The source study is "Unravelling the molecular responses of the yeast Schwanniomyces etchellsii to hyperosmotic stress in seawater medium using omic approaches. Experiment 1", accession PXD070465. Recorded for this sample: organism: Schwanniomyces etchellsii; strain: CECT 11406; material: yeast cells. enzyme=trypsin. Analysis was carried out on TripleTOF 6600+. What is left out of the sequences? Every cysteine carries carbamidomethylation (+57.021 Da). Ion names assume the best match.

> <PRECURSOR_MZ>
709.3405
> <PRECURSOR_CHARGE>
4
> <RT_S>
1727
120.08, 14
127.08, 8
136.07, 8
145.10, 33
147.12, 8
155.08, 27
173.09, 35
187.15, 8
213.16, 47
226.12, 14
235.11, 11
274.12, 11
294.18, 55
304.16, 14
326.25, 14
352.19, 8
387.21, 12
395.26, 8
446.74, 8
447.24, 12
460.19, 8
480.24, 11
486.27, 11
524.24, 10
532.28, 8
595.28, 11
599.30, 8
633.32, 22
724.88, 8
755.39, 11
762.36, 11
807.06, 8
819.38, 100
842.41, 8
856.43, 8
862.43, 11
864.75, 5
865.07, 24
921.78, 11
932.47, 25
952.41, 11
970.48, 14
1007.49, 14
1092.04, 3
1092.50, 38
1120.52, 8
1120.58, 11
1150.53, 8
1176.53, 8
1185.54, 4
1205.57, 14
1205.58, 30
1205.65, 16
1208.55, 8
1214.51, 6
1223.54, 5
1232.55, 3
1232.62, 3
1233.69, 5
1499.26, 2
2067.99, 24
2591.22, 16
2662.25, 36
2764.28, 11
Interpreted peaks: 147.12 y1, 294.18 y2, 480.24 y4, 755.39 y6, 446.74 y7(2+), 1007.49 y8, 1120.58 y9, 724.88 y12(2+), 2067.99 y18, 807.06 y21(3+), 2591.22 y23, 2662.25 y24, 921.78 y25(3+), 173.09 b2, 155.08 b2-H2O, 226.12 b3-H2O, 145.10 a2, 120.08 F immonium
Proposed peptide: ATAGDTHLGGQDFDTNLLDHFKADFK, confident, 99%
Elemental formula: C125H184N34O42; Theoretical neutral mass: 2833.3307 Da; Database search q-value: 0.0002; Order not shown by the fragments: G4-D5, T6-L8, G9-D14, T15-L17, F21-K22, A23-D24